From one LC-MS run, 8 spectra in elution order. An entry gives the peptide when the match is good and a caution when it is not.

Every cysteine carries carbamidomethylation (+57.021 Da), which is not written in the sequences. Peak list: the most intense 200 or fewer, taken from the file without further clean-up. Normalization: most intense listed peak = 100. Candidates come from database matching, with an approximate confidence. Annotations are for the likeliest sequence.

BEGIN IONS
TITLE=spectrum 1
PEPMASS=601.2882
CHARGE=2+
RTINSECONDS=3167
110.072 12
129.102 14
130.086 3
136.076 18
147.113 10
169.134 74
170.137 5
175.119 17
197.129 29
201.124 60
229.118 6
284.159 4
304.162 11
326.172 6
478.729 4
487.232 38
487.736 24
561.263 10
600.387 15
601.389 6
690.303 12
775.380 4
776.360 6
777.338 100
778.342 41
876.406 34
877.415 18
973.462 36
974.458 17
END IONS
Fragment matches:
175.119  y(1)
304.162  y(2)
561.263  y(4)
690.303  y(5)
777.338  y(6)
876.406  y(7)
973.462  y(8)
487.232  y(8)++
229.118  b(2)
326.172  b(3)
201.124  a(2)
169.134  internal-PV-CO
197.129  internal-PV
284.159  internal-PVS
170.137  internal-PV-CO isotope
487.736  y(8)++ isotope
778.342  y(6) isotope
877.415  y(7) isotope
974.458  y(8) isotope
Possible identities:
- DLPVSEQQ(+0.98)ER (prob. 0.55)
- DLPVSEQ(+0.98)QER (prob. 0.40)
Positional isomers that this scan does not fully resolve.
Measured neutral mass: 1200.562 Da

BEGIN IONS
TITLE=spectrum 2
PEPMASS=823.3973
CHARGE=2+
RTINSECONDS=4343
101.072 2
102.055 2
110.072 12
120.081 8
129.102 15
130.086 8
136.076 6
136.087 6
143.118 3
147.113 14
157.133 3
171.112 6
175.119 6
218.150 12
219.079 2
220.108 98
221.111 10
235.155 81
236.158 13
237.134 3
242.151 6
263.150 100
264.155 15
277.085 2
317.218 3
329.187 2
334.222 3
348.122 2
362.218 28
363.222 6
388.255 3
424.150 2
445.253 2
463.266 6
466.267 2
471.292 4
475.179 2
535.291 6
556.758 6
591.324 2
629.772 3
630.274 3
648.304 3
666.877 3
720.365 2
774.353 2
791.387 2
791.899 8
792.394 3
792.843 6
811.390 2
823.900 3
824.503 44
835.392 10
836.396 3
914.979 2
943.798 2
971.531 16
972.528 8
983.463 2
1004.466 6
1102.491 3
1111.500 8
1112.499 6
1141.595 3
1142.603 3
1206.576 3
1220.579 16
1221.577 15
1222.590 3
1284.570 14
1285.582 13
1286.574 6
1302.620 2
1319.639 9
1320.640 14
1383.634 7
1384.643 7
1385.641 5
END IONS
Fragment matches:
147.113  y(1)
218.150  y(2)
317.218  y(3)
388.255  y(4)
535.291  y(5)
1284.570  y(11)
1383.634  y(12)
263.150  b(2)
362.218  b(3)
463.266  b(4)
591.324  b(5)
720.365  b(6)
835.392  b(7)
1111.500  b(9)
629.772  b(10)++
129.102  y(1)-H2O
130.086  y(1)-NH3
471.292  y(5)-CH4SO
1220.579  y(11)-CH4SO
1319.639  y(12)-CH4SO
445.253  b(4)-H2O
235.155  a(2)
334.222  a(3)
143.118  internal-AV-CO
171.112  internal-AV
219.079  internal-M(+15.99)A
237.134  internal-HV
242.151  internal-AVA
277.085  internal-EM(+15.99)
348.122  internal-EM(+15.99)A
424.150  internal-FEM(+15.99)
101.072  immonium Q
102.055  immonium E
110.072  immonium H
120.081  immonium F
236.158  a(2) isotope
264.155  b(2) isotope
363.222  b(3) isotope
630.274  b(10)++ isotope
836.396  b(7) isotope
1112.499  b(9) isotope
1221.577  y(11)-CH4SO isotope
1222.590  y(11)-CH4SO 2nd isotope
1285.582  y(11) isotope
1320.640  y(12)-CH4SO isotope
1384.643  y(12) isotope
1385.641  y(12) 2nd isotope
Possible identities:
- (+26.02)-VHVTQEDFEM(+15.99)AVAK (prob. 0.85)
Mods: an acetaldehyde adduct on the N-terminus and oxidation on M10
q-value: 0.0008
Measured neutral mass: 1644.780 Da

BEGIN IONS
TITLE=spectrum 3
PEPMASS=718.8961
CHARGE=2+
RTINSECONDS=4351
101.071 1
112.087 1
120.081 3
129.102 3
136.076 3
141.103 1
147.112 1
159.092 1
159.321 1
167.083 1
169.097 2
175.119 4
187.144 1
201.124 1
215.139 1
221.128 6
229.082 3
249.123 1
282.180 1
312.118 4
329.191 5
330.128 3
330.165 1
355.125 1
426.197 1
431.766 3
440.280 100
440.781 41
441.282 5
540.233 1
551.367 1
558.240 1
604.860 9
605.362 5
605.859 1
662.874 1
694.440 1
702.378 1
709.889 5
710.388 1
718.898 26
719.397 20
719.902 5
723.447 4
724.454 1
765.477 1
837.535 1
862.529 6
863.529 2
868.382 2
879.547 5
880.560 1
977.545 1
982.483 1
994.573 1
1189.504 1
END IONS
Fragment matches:
175.119  y(1)
329.191  y(3)
879.547  y(8)
440.280  y(8)++
994.573  y(9)
604.860  y(11)++
229.082  b(2)
330.128  b(3)
558.240  b(5)
694.440  y(6)-NH3
765.477  y(7)-NH3
862.529  y(8)-NH3
431.766  y(8)-NH3++
977.545  y(9)-NH3
312.118  b(3)-H2O
540.233  b(5)-H2O
709.889  precursor-H2O++
718.898  precursor++
141.103  internal-PA-CO
169.097  internal-PA
187.144  internal-TL-CO
215.139  internal-TL
282.180  internal-PAL
330.165  internal-DTL
551.367  internal-PALLR
112.087  immonium R-NH3
440.781  y(8)++ isotope
441.282  y(8)++ 2nd isotope
605.362  y(11)++ isotope
605.859  y(11)++ 2nd isotope
710.388  precursor-H2O++ isotope
719.397  precursor++ isotope
719.902  precursor++ 2nd isotope
863.529  y(8)-NH3 isotope
Possible identities:
- (+42.01)-ADTLDPALLRPGR (prob. 0.40)
Measured neutral mass: 1435.778 Da

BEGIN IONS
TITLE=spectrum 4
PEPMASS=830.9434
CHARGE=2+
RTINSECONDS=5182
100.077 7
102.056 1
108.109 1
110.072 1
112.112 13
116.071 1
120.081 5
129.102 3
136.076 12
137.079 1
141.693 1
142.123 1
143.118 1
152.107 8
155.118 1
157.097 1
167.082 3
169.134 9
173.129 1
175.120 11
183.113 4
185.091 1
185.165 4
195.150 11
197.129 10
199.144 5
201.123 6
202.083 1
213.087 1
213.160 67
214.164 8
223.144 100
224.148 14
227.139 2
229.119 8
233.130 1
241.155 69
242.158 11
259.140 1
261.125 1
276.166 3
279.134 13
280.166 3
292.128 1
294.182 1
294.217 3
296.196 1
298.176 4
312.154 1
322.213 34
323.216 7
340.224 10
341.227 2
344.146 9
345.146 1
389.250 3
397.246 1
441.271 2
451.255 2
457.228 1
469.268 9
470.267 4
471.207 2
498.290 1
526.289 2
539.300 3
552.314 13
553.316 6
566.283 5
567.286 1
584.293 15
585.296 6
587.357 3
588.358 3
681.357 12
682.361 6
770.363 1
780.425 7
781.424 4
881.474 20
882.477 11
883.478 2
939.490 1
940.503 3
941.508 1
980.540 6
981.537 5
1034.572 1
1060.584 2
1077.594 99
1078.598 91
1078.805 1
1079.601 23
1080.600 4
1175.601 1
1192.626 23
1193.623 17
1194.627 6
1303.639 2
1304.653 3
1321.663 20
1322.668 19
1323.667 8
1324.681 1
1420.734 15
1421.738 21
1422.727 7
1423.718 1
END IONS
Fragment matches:
175.120  y(1)
276.166  y(2)
389.250  y(3)
552.314  y(4)
1077.594  y(9)
539.300  y(9)++
1192.626  y(10)
1321.663  y(11)
1420.734  y(12)
241.155  b(2)
340.224  b(3)
469.268  b(4)
584.293  b(5)
681.357  b(6)
780.425  b(7)
881.474  b(8)
980.540  b(9)
259.140  y(2)-NH3
1060.584  y(9)-NH3
1175.601  y(10)-NH3
1303.639  y(11)-H2O
1304.653  y(11)-NH3
223.144  b(2)-H2O
322.213  b(3)-H2O
451.255  b(4)-H2O
566.283  b(5)-H2O
112.112  a(1)
213.160  a(2)
441.271  a(4)
169.134  internal-PV-CO
173.129  internal-TV-CO
183.113  internal-TV-H2O
185.091  internal-DP-CO
197.129  internal-PV
201.123  internal-TV
213.087  internal-DP
229.119  internal-VE
280.166  internal-PVT-H2O
298.176  internal-PVT
312.154  internal-DPV
344.146  internal-VED
397.246  internal-PVTV
526.289  internal-PVTVE
102.056  immonium E
136.076  immonium Y
137.079  immonium Y isotope
214.164  a(2) isotope
224.148  b(2)-H2O isotope
242.158  b(2) isotope
323.216  b(3)-H2O isotope
341.227  b(3) isotope
470.267  b(4) isotope
553.316  y(4) isotope
567.286  b(5)-H2O isotope
585.296  b(5) isotope
682.361  b(6) isotope
781.424  b(7) isotope
882.477  b(8) isotope
883.478  b(8) 2nd isotope
981.537  b(9) isotope
1078.598  y(9) isotope
1079.601  y(9) 2nd isotope
1080.600  y(9) 3rd isotope
1193.623  y(10) isotope
1194.627  y(10) 2nd isotope
1322.668  y(11) isotope
1323.667  y(11) 2nd isotope
1324.681  y(11) 3rd isotope
1421.738  y(12) isotope
Possible identities:
- (+26.02)-LTVEDPVTVEYITR (prob. 0.80)
Measured neutral mass: 1659.872 Da

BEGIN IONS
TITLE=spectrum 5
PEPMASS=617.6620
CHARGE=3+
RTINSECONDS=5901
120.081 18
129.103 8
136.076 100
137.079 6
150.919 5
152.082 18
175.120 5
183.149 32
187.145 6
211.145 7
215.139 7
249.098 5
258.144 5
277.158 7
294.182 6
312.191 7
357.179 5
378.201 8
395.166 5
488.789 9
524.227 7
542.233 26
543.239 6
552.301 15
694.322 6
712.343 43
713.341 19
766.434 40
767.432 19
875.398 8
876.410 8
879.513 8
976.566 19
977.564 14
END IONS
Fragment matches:
552.301  y(4)
766.434  y(6)
879.513  y(7)
976.566  y(8)
488.789  y(8)++
395.166  b(3)
542.233  b(4)
712.343  b(6)
875.398  b(7)
129.103  y(1)-H2O
258.144  y(2)-H2O
249.098  b(2)-H2O
524.227  b(4)-H2O
694.322  b(6)-H2O
152.082  a(1)
183.149  internal-PI-CO
187.145  internal-IT-CO
211.145  internal-PI
215.139  internal-IT
294.182  internal-PIT-H2O
312.191  internal-PIT
378.201  internal-TLY
120.081  immonium F
136.076  immonium Y
137.079  immonium Y isotope
543.239  b(4) isotope
713.341  b(6) isotope
767.432  y(6) isotope
977.564  y(8) isotope
Possible identities:
- (+42.01)-HSQFIGYPITLYLEK (prob. 0.85)
Mods: acetylation on the N-terminus
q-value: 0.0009
Measured neutral mass: 1849.964 Da

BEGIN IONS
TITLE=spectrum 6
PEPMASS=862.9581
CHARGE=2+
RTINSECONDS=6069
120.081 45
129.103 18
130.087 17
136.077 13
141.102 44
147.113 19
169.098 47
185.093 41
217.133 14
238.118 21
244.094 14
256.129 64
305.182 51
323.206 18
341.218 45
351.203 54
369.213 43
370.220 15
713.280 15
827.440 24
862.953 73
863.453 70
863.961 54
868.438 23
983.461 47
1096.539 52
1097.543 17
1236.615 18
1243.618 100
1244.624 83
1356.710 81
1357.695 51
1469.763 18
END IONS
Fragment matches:
147.113  y(1)
305.182  y(3)
868.438  y(8)
983.461  y(9)
1096.539  y(10)
1243.618  y(11)
1356.710  y(12)
827.440  y(15)++
169.098  b(2)
256.129  b(3)
369.213  b(4)
1236.615  b(11)
129.103  y(1)-H2O
130.087  y(1)-NH3
238.118  b(3)-H2O
351.203  b(4)-H2O
141.102  a(2)
341.218  a(4)
862.953  precursor++
185.093  internal-PS
120.081  immonium F
863.453  precursor++ isotope
863.961  precursor++ 2nd isotope
1097.543  y(10) isotope
1244.624  y(11) isotope
Possible identities:
- APSIIFIDELDAIGTK with a sodium ion in place of a proton (+21.982 Da); the site is not settled (prob. 0.90)
Measured neutral mass: 1723.902 Da

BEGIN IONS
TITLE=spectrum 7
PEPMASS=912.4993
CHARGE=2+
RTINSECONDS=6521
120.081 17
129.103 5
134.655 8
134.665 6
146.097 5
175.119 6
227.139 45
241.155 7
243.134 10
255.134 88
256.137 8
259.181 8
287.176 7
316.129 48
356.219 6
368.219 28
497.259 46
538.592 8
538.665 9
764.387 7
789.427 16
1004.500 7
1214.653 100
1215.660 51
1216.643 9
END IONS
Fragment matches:
175.119  y(1)
789.427  y(6)
1214.653  y(10)
255.134  b(2)
368.219  b(3)
497.259  b(4)
227.139  a(2)
243.134  internal-IE
356.219  internal-IEL
120.081  immonium F
256.137  b(2) isotope
1215.660  y(10) isotope
Possible identities:
- (+26.02)-EVIELPLTNPELFQR (prob. 0.90)
Mods: an acetaldehyde adduct on the N-terminus
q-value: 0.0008
Measured neutral mass: 1822.984 Da

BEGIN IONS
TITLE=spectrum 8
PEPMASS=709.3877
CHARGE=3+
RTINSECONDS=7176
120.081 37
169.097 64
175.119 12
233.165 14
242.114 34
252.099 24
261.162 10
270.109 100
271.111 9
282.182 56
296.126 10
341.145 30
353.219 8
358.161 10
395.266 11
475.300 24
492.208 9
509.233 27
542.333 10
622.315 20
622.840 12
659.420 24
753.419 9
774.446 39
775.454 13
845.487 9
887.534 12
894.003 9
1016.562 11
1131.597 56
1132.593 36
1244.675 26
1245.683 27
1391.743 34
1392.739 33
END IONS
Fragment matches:
175.119  y(1)
475.300  y(4)
659.420  y(6)
774.446  y(7)
887.534  y(8)
1016.562  y(9)
1131.597  y(10)
1244.675  y(11)
622.840  y(11)++
1391.743  y(12)
270.109  b(2)
341.145  b(3)
509.233  b(5)
622.315  b(6)
252.099  b(2)-H2O
492.208  b(5)-NH3
242.114  a(2)
169.097  internal-AP
282.182  internal-PAI
353.219  internal-APAI
358.161  internal-IDE
395.266  internal-PAII
542.333  internal-PAIIF
120.081  immonium F
271.111  b(2) isotope
775.454  y(7) isotope
1132.593  y(10) isotope
1245.683  y(11) isotope
1392.739  y(12) isotope
Possible identities:
- (+26.02)-ENAPAIIFIDEIDAIATKR (prob. 0.90)
Mods: an acetaldehyde adduct on the N-terminus
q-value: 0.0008
Measured neutral mass: 2125.141 Da

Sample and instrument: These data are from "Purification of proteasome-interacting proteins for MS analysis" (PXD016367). Sample origin: Homo sapiens. Experimental condition: strain: HCT116; material: cells; genotype: PSMD6-EGFP-3xFLAG knock-in (homozygous); treatment: formaldehyde cross-linking 0.2%; extract: anti-FLAG pull-down, FLAG peptide elution. The proteins underwent trypsin digestion. Fragment spectra were generated by HCD and measured on Q Exactive.